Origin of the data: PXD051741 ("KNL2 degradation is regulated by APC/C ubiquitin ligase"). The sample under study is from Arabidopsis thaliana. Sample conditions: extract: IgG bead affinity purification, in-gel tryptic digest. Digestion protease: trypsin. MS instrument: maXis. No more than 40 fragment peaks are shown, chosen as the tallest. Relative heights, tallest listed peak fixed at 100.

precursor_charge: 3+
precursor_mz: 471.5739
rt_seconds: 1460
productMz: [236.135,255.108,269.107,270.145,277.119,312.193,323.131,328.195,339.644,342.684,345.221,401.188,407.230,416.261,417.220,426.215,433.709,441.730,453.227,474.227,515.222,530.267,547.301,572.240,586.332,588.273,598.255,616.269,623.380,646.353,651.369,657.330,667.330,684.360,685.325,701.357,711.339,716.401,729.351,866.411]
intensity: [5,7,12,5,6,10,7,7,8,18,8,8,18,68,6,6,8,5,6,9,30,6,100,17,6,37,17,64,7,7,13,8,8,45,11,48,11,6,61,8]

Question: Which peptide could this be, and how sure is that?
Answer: DRENTIHMAIGR (confidence 99%)

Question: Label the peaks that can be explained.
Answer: 255.108 is b2-NH3, 269.107 is internal-HM, 328.195 is y3-NH3, 342.684 is y6++, 345.221 is y3, 416.261 is y4, 433.709 is b7++, 453.227 is internal-IHMA, 515.222 is b4, 547.301 is y5, 588.273 is a5, 598.255 is b5-H2O, 616.269 is b5, 667.330 is y6-NH3, 684.360 is y6, 701.357 is a6, 711.339 is b6-H2O, 729.351 is b6, 866.411 is b7

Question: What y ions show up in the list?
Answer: y3, y4, y5 and y6.

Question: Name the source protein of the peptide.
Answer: (thale cress) hypothetical protein (AT9943_LOCUS15640, A0A7G2F313), residues 189 to 200 (shared; other genes: 5).

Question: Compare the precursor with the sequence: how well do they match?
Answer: The calculated m/z equals 471.5736; accordingly, the error equals +0.6 ppm.

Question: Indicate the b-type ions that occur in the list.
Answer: b4, b5, b6 and b7.